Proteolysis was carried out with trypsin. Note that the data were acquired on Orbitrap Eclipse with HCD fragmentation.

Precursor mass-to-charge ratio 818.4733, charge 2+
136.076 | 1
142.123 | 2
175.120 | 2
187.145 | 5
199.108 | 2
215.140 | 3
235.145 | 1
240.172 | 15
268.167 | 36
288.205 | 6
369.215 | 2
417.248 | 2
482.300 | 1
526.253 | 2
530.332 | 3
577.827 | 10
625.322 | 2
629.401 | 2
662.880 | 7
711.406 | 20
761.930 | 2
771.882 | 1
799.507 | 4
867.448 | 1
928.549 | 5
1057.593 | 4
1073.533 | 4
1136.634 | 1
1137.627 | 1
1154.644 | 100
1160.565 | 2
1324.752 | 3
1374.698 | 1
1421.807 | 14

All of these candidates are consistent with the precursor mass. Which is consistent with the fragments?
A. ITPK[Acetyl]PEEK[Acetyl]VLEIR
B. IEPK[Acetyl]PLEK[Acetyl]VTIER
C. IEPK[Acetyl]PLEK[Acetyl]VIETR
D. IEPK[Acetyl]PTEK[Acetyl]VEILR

Selected: A, ITPK[Acetyl]PEEK[Acetyl]VLEIR. Ion types: b and y; matched: 17 for A, 3 for B, 2 for C and 7 for D.

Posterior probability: 0.90
Interpreted peaks: [(1154.644, "y(9)"), (268.167, "internal-PK[Acetyl]"), (711.406, "y(11)++"), (240.172, "internal-PK[Acetyl]-CO"), (1421.807, "y(11)"), (577.827, "y(9)++"), (662.880, "y(10)++"), (288.205, "y(2)"), (187.145, "a(2)"), (928.549, "y(7)"), (799.507, "y(6)"), (1057.593, "y(8)"), (1324.752, "y(10)"), (215.140, "b(2)"), (530.332, "y(4)"), (761.930, "y(12)++"), (175.120, "y(1)"), (369.215, "internal-TPK[Acetyl]"), (629.401, "y(5)"), (417.248, "y(3)"), (625.322, "internal-PEEK[Acetyl]V"), (526.253, "internal-K[Acetyl]PEE"), (199.108, "internal-TP"), (1137.627, "y(9)-NH3"), (482.300, "b(4)"), (1136.634, "y(9)-H2O")]